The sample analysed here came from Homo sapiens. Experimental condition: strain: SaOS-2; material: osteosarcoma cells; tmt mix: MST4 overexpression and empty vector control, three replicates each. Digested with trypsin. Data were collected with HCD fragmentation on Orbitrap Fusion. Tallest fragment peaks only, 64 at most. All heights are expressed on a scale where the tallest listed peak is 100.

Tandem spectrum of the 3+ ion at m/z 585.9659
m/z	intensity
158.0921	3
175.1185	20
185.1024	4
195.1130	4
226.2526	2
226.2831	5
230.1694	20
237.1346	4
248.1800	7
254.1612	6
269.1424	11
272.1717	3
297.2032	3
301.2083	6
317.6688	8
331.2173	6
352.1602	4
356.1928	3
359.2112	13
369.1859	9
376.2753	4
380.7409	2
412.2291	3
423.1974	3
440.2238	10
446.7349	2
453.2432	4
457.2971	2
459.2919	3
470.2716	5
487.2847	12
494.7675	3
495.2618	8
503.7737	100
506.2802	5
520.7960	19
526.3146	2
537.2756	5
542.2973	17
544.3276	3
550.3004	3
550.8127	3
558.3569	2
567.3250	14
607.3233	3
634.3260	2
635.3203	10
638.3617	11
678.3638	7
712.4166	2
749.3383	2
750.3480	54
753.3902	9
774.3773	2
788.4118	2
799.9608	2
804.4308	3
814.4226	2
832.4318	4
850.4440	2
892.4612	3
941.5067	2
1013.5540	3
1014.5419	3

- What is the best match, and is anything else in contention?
  (+229.16)-EFEDPRDAPPPTR
Conf.: 0.99
Next best: none close

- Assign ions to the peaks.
  y1 at 175.1185, y4 at 470.2716, y5 at 567.3250, y6 at 638.3617, y7 at 753.3902, y9++ at 503.7737, b1 at 359.2112, b2 at 506.2802, b3 at 635.3203, b4 at 750.3480, y1-NH3 at 158.0921, y3-NH3 at 356.1928, y4-NH3 at 453.2432, y5-NH3 at 550.3004, y8-NH3 at 892.4612, y8-NH3++ at 446.7349, y9-H2O++ at 494.7675, y9-NH3++ at 495.2618, a1 at 331.2173, a3 at 607.3233, PP internal at 195.1130, PR internal at 254.1612, DPR internal at 369.1859, PRDA internal at 440.2238, PRDAP internal at 537.2756, PRDAPP internal at 634.3260, intact tag at 230.1694

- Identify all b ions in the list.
  b1, b2, b3 and b4.

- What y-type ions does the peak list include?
  y1, y4, y5, y6, y7 and y9.

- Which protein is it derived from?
  U1 small nuclear ribonucleoprotein 70 kDa (SNRNP70, P08621), residues 47 to 59.